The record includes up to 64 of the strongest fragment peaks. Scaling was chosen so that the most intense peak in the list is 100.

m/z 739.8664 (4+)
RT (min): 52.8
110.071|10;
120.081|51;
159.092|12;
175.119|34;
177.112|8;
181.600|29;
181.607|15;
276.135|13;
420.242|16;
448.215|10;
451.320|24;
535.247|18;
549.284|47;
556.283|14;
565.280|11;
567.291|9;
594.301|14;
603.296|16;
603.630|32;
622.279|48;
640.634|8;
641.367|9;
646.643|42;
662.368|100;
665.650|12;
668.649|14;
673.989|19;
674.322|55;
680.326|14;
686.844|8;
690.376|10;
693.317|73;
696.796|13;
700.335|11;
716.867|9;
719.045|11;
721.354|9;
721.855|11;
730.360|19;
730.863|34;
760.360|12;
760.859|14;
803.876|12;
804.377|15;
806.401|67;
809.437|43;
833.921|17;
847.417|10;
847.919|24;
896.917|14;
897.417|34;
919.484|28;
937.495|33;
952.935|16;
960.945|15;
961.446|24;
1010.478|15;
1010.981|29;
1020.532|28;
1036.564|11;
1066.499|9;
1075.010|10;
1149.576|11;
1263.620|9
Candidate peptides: none found
Measured neutral mass: 2955.436 Da

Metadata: organism=Mus musculus. Proteins were proteolysed with trypsin. For these measurements the instrument was Orbitrap Eclipse and fragmentation was done by HCD.